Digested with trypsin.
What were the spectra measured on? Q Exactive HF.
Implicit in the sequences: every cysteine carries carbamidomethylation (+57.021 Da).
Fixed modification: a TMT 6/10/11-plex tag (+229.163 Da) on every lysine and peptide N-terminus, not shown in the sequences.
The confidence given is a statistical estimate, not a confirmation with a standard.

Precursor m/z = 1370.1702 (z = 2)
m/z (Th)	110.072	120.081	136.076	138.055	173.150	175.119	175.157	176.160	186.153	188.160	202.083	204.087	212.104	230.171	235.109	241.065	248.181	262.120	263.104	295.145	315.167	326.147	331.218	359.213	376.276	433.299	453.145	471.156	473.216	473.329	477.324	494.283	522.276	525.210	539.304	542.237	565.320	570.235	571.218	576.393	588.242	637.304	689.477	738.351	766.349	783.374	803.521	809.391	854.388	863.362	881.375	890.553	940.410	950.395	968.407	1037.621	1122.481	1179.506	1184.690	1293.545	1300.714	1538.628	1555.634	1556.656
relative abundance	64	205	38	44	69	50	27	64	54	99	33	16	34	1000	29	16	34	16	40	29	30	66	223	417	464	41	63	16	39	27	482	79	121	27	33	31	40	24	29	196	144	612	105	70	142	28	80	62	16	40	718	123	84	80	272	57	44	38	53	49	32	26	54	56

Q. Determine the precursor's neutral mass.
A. 2738.326 Da, the result of (m/z minus 1.00728) times 2.

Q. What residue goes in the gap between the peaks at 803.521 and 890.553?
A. The gap is 87.032, which matches serine (S), residue mass 87.032.

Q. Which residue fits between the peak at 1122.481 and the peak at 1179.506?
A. The gap comes to 57.025. The residue that fits is glycine (G), residue mass 57.021.

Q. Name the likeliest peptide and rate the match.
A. EYDEDSPGGNFDFFSNLVTK
Reliability: confident

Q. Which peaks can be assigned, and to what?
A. cleaved tag at 230.171, b5 at 881.375, b3 at 637.304, y2 at 477.324, y1 at 376.276, b1 at 359.213, b6 at 968.407, a1 at 331.218, imm(F) at 120.081, y3 at 576.393, int. PGGNFD at 588.242, b4 at 766.349, y6 at 890.553, b2 at 522.276, y4 at 689.477, a6 at 940.410, b6-H2O at 950.395, y5 at 803.521, a2 at 494.283, a4 at 738.351, int. PGGN at 326.147, y7 at 1037.621, b12 at 1555.634, y8 at 1184.690, b10 at 1293.545, b8 at 1122.481, int. FD at 263.104, b5-H2O at 863.362, int. PGGNF at 473.216, imm(Y) at 136.076, b9 at 1179.506, int. PGG at 212.104, int. SN at 202.083, int. SNL at 315.167, int. FS at 235.109, int. FF at 295.145, b12-NH3 at 1538.628, int. NF at 262.120

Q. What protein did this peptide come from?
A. Epimerase family protein SDR39U1 (Sdr39u1, Q5M8N4), residues 119 to 138.

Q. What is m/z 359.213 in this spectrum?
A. The ion at m/z 359.213 is b1, corresponding to the first residue (E), charge 1+.

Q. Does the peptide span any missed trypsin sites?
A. None.